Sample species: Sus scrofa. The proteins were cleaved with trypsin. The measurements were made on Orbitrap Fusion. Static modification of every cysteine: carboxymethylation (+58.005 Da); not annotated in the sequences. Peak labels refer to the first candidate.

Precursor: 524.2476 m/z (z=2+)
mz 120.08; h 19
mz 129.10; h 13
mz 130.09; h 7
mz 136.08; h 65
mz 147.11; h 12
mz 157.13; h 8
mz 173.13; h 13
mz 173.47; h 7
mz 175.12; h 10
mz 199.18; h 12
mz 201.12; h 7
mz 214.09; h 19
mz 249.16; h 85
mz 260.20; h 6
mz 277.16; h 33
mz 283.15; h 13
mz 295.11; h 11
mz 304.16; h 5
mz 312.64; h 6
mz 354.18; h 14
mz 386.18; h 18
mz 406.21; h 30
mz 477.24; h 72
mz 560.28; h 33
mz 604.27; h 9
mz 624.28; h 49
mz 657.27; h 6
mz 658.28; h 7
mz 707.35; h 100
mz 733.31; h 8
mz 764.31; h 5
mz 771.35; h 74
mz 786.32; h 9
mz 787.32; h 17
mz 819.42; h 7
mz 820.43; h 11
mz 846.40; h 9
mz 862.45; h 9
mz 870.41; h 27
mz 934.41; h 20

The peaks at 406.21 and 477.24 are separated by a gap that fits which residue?
The separation is 71.03, consistent with alanine (A) at residue mass 71.04.

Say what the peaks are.
175.12 y1+ +R, 406.21 y4+ +GSS, 477.24 y5+ +A, 624.28 y6+ +M[+15.9949], 312.64 y6++, 771.35 y7+ +F, 386.18 y7++, 934.41 y8+ +Y, 277.16 b2+ +IY, 560.28 y6-CH4SO+, 707.35 y7-CH4SO+, 354.18 y7-CH4SO++, 870.41 y8-CH4SO+, 249.16 a2+, 295.11 int FM[+15.9949], 120.08 Imm-F, 136.08 Imm-Y

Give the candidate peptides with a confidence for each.
IYFM[+15.9949]AGSSR
Confidence: 0.99

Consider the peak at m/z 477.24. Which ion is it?
m/z 477.24 = y5+; the last 5 residues (AGSSR), charge 1+.

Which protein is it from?
Endoplasmin (HSP90B1, Q29092), residues 538 to 546 (other genes whose proteins hold it: 4).

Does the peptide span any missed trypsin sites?
Missed sites: 0.